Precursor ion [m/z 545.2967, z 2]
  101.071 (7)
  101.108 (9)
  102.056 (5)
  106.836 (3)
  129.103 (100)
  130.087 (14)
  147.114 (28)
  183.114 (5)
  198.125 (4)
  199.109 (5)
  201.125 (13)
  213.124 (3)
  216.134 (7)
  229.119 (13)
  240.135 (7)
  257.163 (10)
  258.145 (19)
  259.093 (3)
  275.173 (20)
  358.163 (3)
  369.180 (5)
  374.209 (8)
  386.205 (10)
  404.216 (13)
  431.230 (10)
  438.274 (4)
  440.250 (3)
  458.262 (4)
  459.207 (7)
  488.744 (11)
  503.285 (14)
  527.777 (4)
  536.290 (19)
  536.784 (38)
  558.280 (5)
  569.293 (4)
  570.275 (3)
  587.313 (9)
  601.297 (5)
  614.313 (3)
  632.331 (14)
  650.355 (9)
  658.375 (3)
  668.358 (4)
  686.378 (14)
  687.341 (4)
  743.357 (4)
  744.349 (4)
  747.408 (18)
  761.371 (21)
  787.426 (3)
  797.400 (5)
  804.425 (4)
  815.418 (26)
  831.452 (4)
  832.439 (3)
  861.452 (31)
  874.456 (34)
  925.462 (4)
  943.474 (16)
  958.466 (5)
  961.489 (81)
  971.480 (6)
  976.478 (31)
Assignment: KSLEEVEQK - confident, 99%
Modified residues: none; From protein: DNA-directed RNA polymerase subunit alpha (rpoA, A0A8S0W1Z5); Location: 294-302; Observed mass: 1088.579 Da; Residues the ladder does not order: none
Fragment annotation:
  147.11 y1
  275.17 y2
  404.22 y3
  503.29 y4
  632.33 y5
  761.37 y6
  874.46 y7
  961.49 y8
  216.13 b2
  458.26 b4
  587.31 b5
  686.38 b6
  815.42 b7
  943.47 b8
  129.10 y1-H2O
  130.09 y1-NH3
  257.16 y2-H2O
  258.15 y2-NH3
  386.21 y3-H2O
  614.31 y5-H2O
  743.36 y6-H2O
  744.35 y6-NH3
  198.13 b2-H2O
  199.11 b2-NH3
  440.25 b4-H2O
  569.29 b5-H2O
  570.28 b5-NH3
  668.36 b6-H2O
  797.40 b7-H2O
  925.46 b8-H2O
  101.11 a1
  787.43 a7
  536.29 parent-H2O++
  536.78 parent-NH3++
  183.11 internal SL-H2O
  201.13 internal SL
  259.09 internal EE
  358.16 internal EEV
  101.07 imm(Q)
  102.06 imm(E)
Apparently also in the isolation window: IDGGPPDYKK [z=2] - b2 229.12, y3 438.27, y5 650.36, y6 747.41, y7 804.43, y8 861.45, y9 976.48

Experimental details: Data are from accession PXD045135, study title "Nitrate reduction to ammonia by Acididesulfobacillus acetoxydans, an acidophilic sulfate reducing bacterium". Sampled organism(s): Acididesulfobacillus acetoxydans. Conditions of this sample: strain: DSM 29876; material: cells; medium: anoxic basal medium with glycerol and yeast extract; time: mid-exponential phase; treatment: sulfate as electron acceptor (20 mM sulfate). The enzyme used for digestion was trypsin. MS/MS on Orbitrap Exploris 480, fragmentation by HCD.